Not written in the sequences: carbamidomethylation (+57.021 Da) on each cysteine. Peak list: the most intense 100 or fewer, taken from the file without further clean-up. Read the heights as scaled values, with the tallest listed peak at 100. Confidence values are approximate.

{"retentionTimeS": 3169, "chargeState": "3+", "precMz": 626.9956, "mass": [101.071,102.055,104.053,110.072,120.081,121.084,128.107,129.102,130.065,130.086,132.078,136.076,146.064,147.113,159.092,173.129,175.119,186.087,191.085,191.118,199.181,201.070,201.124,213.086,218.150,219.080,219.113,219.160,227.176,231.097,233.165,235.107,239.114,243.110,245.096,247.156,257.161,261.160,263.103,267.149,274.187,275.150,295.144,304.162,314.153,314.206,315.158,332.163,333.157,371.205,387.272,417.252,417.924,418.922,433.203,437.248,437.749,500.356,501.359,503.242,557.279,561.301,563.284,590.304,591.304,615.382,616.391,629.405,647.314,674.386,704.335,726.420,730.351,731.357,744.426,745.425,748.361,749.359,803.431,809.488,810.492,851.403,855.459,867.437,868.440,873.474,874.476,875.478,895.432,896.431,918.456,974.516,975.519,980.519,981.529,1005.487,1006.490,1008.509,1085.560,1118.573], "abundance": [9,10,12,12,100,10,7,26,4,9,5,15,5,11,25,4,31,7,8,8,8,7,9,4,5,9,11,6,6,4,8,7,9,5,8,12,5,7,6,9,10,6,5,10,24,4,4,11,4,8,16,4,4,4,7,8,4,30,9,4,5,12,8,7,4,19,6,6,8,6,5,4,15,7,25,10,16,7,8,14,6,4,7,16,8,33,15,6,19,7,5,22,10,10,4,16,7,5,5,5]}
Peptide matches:
#1 MSLIFANQTEEDILVR [0.99]
PTMs: none
Elemental formula: C82H135N21O27S
Mass error: +4.9 ppm
Explained intensity: 45%
Protein match: NADH-cytochrome b5 reductase 2 (CYB5R2, Q6BCY4)
Taxon: Homo sapiens
Observed mass: 1877.965 Da
Order not shown by the fragments: M1-S2, I4-Q8
Matched peaks: 175.12 [y1]; 274.19 [y2]; 387.27 [y3]; 500.36 [y4]; 615.38 [y5]; 744.43 [y6]; 873.47 [y7]; 974.52 [y8]; 219.08 [b2]; 332.16 [b3]; 257.16 [y2-NH3]; 726.42 [y6-H2O]; 855.46 [y7-H2O]; 201.07 [b2-H2O]; 314.15 [b3-H2O]; 191.09 [a2]; 314.21 [int. SLI]; 333.16 [int. FAN]; 101.07 [imm. Q]; 102.06 [imm. E]; 104.05 [imm. M]; 120.08 [imm. F]; 121.08 [imm. F M+1]; 315.16 [b3-H2O M+1]; 501.36 [y4 M+1]; 616.39 [y5 M+1]; 745.43 [y6 M+1]; 874.48 [y7 M+1]; 875.48 [y7 M+2]; 975.52 [y8 M+1]
Probably mixed in: RVDFETFLPM(+15.99)LQAVAK, charge 3, m/z 627.67; its peaks: 147.11 [y1]; 218.15 [y2]; 371.21 [b3]; 647.31 [b5]; 748.36 [b6]; 895.43 [b7]

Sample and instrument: Material from Homo sapiens was analysed. Sample details: material: ejaculated spermatozoa. Enzyme used for proteolysis: trypsin. Method used for fragmentation: HCD.